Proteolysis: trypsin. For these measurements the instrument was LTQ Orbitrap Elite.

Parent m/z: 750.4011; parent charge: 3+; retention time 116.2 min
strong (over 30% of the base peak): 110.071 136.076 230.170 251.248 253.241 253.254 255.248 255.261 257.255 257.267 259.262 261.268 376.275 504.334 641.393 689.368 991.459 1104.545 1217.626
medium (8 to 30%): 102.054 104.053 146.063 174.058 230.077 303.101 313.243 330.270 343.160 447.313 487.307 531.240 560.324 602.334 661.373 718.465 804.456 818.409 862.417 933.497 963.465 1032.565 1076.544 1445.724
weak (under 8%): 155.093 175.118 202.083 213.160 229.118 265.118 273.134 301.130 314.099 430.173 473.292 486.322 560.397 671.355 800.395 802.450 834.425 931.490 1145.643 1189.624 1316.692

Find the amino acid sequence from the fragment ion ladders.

From precursor m/z 750.4011 and charge 3+, the neutral mass comes to 2248.181 Da.

From a start of water plus a proton (19.018), the y ions read from the C-terminal end:
y1 376.275: +357.257 = K(+229.16)
y2 504.334: +128.059 = Q
y3 641.393: +137.059 = H
y4 804.456: +163.063 = Y
y5 933.497: +129.041 = E
y6 1032.565: +99.068 = V
y7 1145.643: +113.078 = L/I
Last y -> MH+ (whole peptide): 1103.55 = an unassigned stretch

b series, N-terminal end first, starting from the mass of a proton (1.007):
b1 174.058: +173.051 = M with the terminal +42.01
b2 303.101: +129.043 = E
b? 862.417: +559.316 = an unassigned stretch
b? 991.459: +129.042 = E
b? 1104.545: +113.086 = L/I
b? 1217.626: +113.081 = L/I
b? 1316.692: +99.066 = V

From these steps alone: (+42.01)-ME[559.316]ELLVEYHQK(+229.16). I and L are not distinguished.

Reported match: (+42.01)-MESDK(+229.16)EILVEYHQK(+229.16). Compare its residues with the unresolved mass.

SDK(+229.16) accounts for the 559.316 gap (calc. 559.317).
Its calculated mass is 2248.182 Da, and the precursor gives 2248.181.

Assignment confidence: very high
Fragment ions:
- 102.054: imm E
- 104.053: imm M
- 110.071: imm H
- 136.076: imm Y
- 146.063: a1
- 174.058: b1
- 213.160: int LV
- 229.118: int VE
- 230.170: intact tag
- 273.134: int YH-CO
- 301.130: int YH
- 303.101: b2
- 376.275: y1
- 430.173: int EYH
- 473.292: int DK(+229.16)
- 486.322: y2-H2O
- 487.307: y2-NH3
- 504.334: y2
- 560.324: int SDK(+229.16)
- 602.334: int DK(+229.16)E
- 641.393: y3
- 689.368: int ESDK(+229.16)
- 804.456: y4
- 834.425: a5
- 862.417: b5
- 933.497: y5
- 963.465: a6
- 991.459: b6
- 1032.565: y6
- 1076.544: a7
- 1104.545: b7
- 1145.643: y7
- 1217.626: b8
- 1316.692: b9